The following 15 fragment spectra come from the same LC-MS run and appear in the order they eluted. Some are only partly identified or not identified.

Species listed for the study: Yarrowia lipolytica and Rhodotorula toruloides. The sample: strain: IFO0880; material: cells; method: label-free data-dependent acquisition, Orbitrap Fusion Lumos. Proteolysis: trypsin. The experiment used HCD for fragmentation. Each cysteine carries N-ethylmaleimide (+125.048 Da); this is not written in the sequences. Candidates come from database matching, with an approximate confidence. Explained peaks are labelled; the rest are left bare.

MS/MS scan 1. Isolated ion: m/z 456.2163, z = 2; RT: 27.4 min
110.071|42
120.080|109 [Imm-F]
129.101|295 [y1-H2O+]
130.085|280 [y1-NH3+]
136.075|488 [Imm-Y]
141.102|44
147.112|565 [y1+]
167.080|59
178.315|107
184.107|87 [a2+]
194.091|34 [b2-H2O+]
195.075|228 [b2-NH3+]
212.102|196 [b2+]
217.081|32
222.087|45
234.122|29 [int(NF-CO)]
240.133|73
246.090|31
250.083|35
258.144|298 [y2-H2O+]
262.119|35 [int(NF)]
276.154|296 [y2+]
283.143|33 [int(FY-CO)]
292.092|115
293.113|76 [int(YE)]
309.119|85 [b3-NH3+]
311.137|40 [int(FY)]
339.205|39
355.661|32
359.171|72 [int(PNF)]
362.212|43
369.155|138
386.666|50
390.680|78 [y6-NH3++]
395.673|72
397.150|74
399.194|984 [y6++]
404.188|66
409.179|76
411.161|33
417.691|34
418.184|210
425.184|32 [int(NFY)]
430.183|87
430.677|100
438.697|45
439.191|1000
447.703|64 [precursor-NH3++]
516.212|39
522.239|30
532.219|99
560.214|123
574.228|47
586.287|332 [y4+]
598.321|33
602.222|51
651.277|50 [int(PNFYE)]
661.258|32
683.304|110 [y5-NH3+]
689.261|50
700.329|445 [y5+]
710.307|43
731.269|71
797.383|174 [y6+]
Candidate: NPNFYEK
Certainty: 99%
Not ruled out: nothing close
PTMs: none
Monoisotopic mass: 910.4185 Da
Explained intensity: 63%
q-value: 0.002

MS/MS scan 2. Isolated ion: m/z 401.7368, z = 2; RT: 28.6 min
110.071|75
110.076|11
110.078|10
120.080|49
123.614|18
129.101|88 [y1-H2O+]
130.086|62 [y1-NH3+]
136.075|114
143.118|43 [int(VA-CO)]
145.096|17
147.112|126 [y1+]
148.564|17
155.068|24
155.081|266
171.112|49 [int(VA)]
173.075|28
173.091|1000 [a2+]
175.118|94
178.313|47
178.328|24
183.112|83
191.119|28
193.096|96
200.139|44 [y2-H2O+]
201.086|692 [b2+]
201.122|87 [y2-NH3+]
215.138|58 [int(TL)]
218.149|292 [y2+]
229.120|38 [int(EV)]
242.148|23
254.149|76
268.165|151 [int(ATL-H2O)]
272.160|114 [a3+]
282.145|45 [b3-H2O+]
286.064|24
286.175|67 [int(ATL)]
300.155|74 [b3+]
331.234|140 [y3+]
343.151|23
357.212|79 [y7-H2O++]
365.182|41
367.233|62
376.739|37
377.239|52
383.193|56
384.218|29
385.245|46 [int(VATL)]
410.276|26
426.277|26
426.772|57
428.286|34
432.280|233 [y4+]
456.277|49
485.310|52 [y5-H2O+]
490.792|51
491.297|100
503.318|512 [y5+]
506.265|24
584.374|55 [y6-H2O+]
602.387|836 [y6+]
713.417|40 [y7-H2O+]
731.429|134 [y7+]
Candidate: AEVATLAK
Certainty: 99%
Not ruled out: nothing close
PTMs: none
Monoisotopic mass: 801.4596 Da
Explained intensity: 74%
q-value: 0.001

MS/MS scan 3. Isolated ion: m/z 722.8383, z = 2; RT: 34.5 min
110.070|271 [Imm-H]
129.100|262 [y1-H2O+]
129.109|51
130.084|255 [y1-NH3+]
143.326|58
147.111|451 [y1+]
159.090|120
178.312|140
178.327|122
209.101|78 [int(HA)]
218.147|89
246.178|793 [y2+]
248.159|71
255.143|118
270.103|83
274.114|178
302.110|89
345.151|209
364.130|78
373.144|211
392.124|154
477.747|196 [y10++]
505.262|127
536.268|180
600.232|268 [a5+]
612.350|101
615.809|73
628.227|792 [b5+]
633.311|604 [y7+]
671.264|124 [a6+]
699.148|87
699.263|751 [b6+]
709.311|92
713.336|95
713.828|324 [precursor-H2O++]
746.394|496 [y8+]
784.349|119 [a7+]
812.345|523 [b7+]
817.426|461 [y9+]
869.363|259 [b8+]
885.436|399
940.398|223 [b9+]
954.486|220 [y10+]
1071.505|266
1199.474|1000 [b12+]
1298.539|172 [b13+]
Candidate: [Glu->pyro-Glu]-EYSEHAIGAGSDVK
Certainty: 70%
Not ruled out: none of these (prob. 30%)

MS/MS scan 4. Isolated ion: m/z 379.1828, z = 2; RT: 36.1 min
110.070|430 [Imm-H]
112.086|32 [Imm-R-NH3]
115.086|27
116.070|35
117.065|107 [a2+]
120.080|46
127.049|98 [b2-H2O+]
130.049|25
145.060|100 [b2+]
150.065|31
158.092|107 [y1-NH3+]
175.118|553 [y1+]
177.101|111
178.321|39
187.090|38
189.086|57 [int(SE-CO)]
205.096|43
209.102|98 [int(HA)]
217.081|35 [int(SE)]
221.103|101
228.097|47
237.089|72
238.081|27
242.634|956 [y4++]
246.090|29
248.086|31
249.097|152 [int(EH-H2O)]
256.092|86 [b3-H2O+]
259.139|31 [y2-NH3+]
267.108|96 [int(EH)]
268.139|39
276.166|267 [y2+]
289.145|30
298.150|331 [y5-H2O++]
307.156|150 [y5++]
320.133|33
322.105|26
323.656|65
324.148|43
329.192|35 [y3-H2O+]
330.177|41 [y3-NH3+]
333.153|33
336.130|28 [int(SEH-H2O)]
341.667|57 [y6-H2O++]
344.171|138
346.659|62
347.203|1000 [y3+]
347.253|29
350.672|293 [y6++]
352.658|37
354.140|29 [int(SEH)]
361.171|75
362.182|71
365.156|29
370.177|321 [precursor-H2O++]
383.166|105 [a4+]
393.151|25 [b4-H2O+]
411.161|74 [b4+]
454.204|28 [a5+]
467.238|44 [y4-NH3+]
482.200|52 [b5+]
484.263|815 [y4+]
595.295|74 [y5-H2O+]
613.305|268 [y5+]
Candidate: GSEHATR
Certainty: 99%
Not ruled out: nothing close
PTMs: none
Monoisotopic mass: 756.3515 Da
Explained intensity: 83%
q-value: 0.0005

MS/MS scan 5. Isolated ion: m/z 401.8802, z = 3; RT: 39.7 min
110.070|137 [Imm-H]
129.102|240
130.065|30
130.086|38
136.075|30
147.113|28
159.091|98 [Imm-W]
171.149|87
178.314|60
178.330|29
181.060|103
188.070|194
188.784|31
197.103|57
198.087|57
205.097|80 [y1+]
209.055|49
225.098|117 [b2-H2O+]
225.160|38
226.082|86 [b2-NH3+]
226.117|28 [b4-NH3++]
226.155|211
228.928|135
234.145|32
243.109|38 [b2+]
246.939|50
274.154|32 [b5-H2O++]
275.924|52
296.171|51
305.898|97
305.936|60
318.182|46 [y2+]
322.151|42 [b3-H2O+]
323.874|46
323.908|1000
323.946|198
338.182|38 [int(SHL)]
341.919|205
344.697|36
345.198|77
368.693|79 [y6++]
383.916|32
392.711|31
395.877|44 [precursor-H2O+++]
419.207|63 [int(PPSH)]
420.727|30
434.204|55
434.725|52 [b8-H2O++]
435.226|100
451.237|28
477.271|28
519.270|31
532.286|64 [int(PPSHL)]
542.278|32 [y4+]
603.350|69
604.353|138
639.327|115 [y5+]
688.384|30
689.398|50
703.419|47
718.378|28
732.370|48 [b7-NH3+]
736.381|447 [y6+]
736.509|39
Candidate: QNPKPPSHLW
Certainty: 99%
Not ruled out: nothing close
PTMs: none
Monoisotopic mass: 1202.6196 Da
Explained intensity: 29%
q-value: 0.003

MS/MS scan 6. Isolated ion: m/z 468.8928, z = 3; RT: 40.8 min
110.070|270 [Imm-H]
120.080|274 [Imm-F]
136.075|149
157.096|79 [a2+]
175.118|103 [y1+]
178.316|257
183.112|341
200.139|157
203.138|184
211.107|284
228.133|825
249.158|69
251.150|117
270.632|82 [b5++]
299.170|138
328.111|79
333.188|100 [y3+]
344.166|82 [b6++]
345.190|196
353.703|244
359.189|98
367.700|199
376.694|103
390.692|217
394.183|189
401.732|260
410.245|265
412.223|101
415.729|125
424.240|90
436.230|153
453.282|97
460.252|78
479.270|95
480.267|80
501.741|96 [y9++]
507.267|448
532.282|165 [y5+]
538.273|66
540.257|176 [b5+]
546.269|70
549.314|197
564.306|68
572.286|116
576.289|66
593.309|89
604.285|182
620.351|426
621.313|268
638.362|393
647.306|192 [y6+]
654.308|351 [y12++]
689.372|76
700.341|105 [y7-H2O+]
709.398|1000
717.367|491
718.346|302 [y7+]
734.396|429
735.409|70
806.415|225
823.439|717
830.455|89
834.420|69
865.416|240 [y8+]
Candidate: PSFAHFADAQSAR
Certainty: 99%
Not ruled out: nothing close
PTMs: none
Monoisotopic mass: 1403.6582 Da
Explained intensity: 20%
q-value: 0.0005

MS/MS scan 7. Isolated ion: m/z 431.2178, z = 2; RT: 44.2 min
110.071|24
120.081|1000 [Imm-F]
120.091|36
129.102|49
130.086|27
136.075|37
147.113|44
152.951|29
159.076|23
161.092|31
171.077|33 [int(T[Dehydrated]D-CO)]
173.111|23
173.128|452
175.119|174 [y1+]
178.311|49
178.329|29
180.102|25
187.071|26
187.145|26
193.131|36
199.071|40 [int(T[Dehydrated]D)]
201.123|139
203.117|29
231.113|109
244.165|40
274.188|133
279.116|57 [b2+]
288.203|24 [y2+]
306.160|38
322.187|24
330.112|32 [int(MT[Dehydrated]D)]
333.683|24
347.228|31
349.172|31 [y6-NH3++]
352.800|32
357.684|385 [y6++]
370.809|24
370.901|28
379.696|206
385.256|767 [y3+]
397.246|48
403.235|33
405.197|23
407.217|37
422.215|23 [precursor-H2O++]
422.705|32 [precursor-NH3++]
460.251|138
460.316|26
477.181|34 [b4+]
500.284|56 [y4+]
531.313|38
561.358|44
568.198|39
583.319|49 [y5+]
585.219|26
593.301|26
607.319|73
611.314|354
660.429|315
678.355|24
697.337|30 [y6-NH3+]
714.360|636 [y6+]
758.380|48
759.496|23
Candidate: FMT[Dehydrated]DPIR
Certainty: 90%
Not ruled out: nothing close
PTMs: dehydration on T3
Monoisotopic mass: 860.4215 Da
Explained intensity: 52%
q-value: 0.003

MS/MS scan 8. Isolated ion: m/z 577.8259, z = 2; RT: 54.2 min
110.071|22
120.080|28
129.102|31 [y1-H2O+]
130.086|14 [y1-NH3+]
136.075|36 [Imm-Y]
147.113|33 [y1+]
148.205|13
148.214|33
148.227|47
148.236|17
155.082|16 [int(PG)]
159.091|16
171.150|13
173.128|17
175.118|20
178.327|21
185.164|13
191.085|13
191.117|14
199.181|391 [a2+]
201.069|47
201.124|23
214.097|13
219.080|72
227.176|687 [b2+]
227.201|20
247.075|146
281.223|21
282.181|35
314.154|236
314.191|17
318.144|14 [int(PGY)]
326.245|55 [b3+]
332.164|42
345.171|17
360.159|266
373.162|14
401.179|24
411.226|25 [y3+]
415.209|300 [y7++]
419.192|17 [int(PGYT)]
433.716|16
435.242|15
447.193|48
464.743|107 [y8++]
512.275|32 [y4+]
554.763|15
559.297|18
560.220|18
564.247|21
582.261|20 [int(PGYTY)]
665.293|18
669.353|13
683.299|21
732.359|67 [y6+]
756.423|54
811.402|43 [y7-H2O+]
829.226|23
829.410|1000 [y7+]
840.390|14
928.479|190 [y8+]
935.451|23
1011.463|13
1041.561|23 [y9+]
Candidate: LLVPGYTYTK
Certainty: 99%
Not ruled out: nothing close
PTMs: none
Monoisotopic mass: 1153.6383 Da
Explained intensity: 66%
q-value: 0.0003

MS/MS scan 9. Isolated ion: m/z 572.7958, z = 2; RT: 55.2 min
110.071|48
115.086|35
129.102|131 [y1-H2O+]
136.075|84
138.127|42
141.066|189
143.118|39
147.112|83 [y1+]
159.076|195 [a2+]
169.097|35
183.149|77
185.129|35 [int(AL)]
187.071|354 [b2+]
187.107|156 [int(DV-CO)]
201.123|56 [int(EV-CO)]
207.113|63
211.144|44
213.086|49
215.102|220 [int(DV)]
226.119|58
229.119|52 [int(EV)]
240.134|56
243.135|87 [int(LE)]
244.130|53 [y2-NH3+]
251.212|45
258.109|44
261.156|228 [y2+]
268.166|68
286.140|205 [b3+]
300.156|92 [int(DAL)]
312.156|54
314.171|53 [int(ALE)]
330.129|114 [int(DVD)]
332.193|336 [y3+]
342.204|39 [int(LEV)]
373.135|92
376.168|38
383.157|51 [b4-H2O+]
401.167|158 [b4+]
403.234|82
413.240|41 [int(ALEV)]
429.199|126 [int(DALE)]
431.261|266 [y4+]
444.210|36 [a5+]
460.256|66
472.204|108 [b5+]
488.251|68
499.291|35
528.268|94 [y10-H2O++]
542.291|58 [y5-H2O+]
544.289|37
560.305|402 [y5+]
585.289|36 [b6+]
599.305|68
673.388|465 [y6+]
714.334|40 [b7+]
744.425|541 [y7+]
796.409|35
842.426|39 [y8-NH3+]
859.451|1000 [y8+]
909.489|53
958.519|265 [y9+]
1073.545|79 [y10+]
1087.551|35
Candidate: ADVDALEVANK
Certainty: 99%
Not ruled out: nothing close
PTMs: none
Monoisotopic mass: 1143.5772 Da
Explained intensity: 79%
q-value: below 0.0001

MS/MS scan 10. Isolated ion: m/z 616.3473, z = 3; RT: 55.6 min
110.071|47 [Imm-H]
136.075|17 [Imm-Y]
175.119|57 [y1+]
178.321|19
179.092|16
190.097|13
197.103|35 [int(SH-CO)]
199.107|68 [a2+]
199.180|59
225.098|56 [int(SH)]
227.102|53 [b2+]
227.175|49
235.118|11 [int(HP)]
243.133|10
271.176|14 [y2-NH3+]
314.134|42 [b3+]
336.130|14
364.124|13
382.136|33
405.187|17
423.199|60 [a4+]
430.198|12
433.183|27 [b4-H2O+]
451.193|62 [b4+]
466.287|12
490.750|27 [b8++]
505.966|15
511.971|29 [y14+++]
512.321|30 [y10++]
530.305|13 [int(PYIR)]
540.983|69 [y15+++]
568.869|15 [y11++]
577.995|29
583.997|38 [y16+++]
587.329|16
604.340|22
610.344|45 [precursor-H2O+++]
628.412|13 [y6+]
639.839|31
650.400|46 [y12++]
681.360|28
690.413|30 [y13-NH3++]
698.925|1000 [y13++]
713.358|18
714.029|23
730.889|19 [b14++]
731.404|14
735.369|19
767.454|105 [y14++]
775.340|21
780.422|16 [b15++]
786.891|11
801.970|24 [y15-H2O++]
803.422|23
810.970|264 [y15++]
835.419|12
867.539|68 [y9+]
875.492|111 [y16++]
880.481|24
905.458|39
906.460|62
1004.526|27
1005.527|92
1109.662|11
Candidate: PESHPYIRPAAGALVLR
Certainty: 99%
Not ruled out: nothing close
PTMs: none
Monoisotopic mass: 1846.0214 Da
Explained intensity: 76%
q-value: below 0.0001

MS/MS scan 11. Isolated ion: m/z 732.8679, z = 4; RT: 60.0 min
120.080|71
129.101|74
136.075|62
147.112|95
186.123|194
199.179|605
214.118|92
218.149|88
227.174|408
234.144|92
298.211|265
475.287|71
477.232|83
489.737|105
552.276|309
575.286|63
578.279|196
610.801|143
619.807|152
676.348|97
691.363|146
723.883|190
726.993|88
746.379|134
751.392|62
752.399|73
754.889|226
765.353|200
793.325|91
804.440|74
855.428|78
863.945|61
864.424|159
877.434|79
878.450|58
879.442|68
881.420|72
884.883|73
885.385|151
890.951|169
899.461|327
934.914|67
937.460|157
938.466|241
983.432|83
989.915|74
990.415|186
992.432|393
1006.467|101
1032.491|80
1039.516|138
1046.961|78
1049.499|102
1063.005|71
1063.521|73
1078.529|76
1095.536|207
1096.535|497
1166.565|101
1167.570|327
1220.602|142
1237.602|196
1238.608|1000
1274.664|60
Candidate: none found

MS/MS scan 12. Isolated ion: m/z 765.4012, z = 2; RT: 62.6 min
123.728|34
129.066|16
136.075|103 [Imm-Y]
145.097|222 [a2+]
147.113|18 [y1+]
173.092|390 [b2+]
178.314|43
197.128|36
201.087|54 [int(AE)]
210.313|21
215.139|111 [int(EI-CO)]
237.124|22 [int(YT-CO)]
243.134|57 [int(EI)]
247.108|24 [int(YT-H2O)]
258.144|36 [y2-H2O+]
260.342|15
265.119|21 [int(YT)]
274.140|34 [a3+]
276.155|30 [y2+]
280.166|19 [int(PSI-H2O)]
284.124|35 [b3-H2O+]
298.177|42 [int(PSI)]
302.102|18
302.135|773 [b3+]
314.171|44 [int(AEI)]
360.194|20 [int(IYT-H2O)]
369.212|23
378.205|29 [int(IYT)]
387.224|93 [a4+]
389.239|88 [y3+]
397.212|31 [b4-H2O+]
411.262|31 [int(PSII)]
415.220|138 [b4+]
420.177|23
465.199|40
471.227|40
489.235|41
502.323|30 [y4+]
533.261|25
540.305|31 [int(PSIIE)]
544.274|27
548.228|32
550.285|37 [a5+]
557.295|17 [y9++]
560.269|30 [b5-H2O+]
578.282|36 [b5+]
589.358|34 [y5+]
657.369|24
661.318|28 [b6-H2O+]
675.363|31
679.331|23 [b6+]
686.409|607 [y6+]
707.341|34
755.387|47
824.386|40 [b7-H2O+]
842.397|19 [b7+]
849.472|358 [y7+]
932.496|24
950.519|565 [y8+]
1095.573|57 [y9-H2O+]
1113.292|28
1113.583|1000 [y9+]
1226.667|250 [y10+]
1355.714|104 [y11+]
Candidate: TAEIYTYPSIIEK selected as M+2
Certainty: 99%
Not ruled out: nothing close
PTMs: none
Monoisotopic mass: 1526.7868 Da
Explained intensity: 90%
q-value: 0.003

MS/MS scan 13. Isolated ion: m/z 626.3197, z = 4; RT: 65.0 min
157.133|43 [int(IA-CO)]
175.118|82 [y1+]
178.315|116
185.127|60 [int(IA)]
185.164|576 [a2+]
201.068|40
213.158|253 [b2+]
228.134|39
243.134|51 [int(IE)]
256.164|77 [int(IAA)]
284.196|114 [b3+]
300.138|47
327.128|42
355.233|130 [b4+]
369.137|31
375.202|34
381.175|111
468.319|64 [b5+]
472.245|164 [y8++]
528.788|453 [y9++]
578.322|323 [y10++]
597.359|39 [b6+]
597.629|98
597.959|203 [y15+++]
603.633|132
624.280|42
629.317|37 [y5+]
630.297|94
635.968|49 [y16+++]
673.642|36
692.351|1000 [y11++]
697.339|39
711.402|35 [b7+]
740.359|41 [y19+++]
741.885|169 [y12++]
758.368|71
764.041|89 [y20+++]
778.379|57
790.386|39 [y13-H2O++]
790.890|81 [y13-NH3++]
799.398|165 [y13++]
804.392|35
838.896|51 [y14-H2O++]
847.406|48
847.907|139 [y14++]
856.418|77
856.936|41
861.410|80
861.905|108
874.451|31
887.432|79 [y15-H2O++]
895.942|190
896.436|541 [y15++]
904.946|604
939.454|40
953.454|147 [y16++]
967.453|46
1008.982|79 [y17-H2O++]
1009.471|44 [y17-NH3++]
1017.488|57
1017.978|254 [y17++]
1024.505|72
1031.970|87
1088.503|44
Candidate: VIAAIENPN[Ammonia-loss]DVCVISARPYGHR
Certainty: 60%
Not ruled out: VIAAIEN[Ammonia-loss]PNDVCVISARPYGHR (prob. 10%); none of these (prob. 30%)
The peaks do not settle the modification site.

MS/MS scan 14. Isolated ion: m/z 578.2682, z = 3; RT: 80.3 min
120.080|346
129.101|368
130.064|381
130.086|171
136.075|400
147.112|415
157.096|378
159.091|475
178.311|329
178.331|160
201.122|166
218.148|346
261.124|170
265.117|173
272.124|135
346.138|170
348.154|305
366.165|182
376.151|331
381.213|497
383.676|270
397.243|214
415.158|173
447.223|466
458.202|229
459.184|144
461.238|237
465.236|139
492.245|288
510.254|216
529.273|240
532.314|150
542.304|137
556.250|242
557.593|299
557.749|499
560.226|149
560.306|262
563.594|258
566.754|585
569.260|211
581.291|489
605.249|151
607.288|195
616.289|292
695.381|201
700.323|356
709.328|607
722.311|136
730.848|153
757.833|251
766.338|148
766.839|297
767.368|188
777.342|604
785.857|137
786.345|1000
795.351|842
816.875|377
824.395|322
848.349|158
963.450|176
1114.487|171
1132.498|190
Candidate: unassigned

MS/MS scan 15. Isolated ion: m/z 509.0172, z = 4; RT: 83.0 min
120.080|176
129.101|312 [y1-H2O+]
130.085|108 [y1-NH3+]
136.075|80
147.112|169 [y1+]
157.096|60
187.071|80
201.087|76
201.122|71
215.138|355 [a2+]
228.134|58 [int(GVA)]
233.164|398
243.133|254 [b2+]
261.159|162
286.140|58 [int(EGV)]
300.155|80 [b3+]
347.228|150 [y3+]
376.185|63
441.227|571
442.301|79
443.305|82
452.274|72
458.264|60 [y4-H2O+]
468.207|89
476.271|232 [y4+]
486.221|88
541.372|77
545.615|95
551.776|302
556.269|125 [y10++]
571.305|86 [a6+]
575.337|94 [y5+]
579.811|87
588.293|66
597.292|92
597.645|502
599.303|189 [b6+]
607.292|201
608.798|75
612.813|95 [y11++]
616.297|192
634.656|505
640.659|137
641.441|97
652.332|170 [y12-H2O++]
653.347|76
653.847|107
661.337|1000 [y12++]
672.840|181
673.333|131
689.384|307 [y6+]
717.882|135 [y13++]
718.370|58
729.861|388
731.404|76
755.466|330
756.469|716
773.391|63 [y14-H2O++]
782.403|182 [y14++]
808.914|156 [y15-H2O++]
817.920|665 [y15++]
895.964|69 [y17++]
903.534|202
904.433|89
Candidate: IEGVAEIPLVVADNVESIK + a calcium ion in place of two protons (+37.947 Da) (site open)
Certainty: 90%
Not ruled out: nothing close